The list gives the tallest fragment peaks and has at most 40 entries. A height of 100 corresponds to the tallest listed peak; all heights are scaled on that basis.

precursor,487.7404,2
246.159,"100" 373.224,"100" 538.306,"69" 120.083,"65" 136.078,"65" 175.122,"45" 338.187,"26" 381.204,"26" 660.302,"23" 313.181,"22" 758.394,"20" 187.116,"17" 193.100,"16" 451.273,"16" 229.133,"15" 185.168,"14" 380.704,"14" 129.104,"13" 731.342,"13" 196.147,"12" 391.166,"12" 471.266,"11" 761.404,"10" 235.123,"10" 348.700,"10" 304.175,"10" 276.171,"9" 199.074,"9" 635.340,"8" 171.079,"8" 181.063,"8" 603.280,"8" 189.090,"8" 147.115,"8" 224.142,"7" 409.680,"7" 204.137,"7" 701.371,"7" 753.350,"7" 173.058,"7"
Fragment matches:
m/z 175.122: y1
m/z 338.187: y2
m/z 451.273: y3
m/z 538.306: y4
m/z 701.371: y5
m/z 758.394: y6
m/z 199.074: b2-H2O
m/z 189.090: a2
m/z 136.078: imm Y
Call: ESGYSIYR
Est. probability: 99%
Modifications: none | Elemental formula: C43H63N11O15 | Monoisotopic mass: 973.4505 Da | Mass error: +16.1 ppm | Share of listed intensity explained: 31% | Bond coverage: 6 of 7 | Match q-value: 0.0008 | Protein match: Uncharacterized protein (BTBSAS_30072, A0A1D2K4H5) | Residues: 67-74 | Protein's organism: Brochothrix thermosphacta

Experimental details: Recorded for this sample: material: bacterial cells; medium: meat simulation medium; time: exponential growth phase. Digestion of the proteins employed trypsin. Fragmentation by HCD; spectra measured on Q Exactive HF-X.